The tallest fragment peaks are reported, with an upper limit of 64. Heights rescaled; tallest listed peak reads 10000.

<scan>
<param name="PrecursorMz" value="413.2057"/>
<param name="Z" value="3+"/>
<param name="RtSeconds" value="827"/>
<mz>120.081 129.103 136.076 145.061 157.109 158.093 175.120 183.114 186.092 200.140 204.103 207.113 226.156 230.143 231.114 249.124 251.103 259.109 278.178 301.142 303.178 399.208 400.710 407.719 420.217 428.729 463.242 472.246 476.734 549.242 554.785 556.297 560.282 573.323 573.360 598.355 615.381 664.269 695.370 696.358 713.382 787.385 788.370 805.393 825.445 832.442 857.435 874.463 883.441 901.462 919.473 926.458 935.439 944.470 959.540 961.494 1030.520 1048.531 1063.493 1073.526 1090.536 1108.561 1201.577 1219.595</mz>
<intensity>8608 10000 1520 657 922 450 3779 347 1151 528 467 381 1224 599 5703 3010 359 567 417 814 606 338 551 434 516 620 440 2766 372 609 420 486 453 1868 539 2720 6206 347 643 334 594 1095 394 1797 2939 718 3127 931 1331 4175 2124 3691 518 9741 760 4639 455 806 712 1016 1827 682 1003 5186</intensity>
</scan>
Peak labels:
175.120 → y(1) +R
303.178 → y(2) +Q
230.143 → y(3)++ +R
615.381 → y(4) +R
874.463 → y(7) +GSD
961.494 → y(8) +S
1108.561 → y(9) +F
554.785 → y(9)++
935.439 → b(8)
1063.493 → b(9) +Q
157.109 → y(1)-H2O
158.093 → y(1)-NH3
598.355 → y(4)-NH3
713.382 → y(5)-NH3
400.710 → y(6)-NH3++
857.435 → y(7)-NH3
428.729 → y(7)-H2O++
944.470 → y(8)-NH3
472.246 → y(8)-H2O++
259.109 → b(2)-H2O
249.124 → a(2)
145.061 → int SG
556.297 → int DRRQ
120.081 → imm(F)
Call: EFSGSDRRQR [99%]
Modified residues: none | Calculated mass: 1236.5959 Da | Precursor mass error: -0.5 ppm | Explained intensity: 48% | Protein's organism: Homo sapiens | Measured neutral mass: 1236.595 Da | Order not fixed by the main ion series: G4-D6

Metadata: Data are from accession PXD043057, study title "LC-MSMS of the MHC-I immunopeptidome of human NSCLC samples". Species: Homo sapiens. Conditions of this sample: material: lung tumor tissue; clinical group: non-small cell lung carcinoma; extract: MHC class I immunoprecipitation (W6/32), eluted peptides. Take into account that no protease digestion was applied to these peptides. Instrument: orbitrap.